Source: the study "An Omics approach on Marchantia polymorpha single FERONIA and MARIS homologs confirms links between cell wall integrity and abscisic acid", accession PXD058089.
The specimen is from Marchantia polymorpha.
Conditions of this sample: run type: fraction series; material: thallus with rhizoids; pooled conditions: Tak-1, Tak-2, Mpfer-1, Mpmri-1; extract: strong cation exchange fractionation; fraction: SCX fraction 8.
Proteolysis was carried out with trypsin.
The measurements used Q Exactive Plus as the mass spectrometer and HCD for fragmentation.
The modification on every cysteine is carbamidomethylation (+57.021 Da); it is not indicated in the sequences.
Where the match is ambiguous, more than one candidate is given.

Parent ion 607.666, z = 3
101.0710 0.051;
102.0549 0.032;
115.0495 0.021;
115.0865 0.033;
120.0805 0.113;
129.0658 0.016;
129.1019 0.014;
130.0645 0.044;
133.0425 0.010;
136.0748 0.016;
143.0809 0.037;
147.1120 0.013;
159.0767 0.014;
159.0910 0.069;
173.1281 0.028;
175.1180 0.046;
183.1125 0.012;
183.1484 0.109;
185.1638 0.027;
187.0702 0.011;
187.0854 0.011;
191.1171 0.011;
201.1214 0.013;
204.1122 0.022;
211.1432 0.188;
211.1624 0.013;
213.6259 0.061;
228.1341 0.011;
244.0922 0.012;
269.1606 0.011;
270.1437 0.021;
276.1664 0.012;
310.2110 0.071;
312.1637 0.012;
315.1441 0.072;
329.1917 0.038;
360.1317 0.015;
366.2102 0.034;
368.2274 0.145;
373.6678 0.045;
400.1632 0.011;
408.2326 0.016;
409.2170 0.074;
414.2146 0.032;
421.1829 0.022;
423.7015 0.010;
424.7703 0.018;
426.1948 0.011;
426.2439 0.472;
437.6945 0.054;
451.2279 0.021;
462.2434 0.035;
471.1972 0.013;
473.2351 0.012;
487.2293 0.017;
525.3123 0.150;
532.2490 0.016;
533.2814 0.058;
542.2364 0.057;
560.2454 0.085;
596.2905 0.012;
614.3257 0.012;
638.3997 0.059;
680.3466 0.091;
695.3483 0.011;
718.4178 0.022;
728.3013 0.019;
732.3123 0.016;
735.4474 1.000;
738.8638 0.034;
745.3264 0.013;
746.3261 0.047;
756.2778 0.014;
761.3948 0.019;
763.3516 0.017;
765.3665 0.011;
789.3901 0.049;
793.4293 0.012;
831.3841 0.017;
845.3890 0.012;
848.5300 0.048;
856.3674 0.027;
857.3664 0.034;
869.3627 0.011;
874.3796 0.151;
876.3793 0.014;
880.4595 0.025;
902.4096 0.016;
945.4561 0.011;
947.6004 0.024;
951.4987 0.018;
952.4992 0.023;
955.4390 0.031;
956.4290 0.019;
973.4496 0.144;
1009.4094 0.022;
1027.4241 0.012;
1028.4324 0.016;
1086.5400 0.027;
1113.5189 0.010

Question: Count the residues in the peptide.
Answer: It has 17 residues.

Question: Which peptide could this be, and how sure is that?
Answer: {"AAGCTVWQVLPLVPPGR": 0.99}

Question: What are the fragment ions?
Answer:
ion	m/z
y1	175.1180
y3	329.1917
y4	426.2439
y4(2+)	213.6259
y5	525.3123
y6	638.3997
y7	735.4474
y7(2+)	368.2274
y8	848.5300
y8(2+)	424.7703
y9	947.6004
b2	143.0809
b4	360.1317
b6	560.2454
b7	746.3261
b8	874.3796
b9	973.4496
b10	1086.5400
y3-17	312.1637
y4-18	408.2326
y4-17	409.2170
y7-17	718.4178
b6-18	542.2364
b8-18	856.3674
b9-18	955.4390
b9-17	956.4290
a2	115.0865
a6	532.2490
a9	945.4561
internal-AG	129.0658
internal-TV-28	173.1281
internal-TV-18	183.1125
internal-LP-28	183.1484
internal-TV	201.1214
internal-LP	211.1432
internal-QV	228.1341
internal-VLP	310.2110
internal-WQ	315.1441
internal-VWQ	414.2146
Imm-Q	101.0710
Imm-C(cam)	133.0425
Imm-W	159.0910

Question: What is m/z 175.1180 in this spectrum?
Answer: The ion observed at m/z 175.1180 is y1. It represents the last residue (R), charge 1+.

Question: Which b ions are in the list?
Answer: b2, b4, b6, b7, b8, b9 and b10.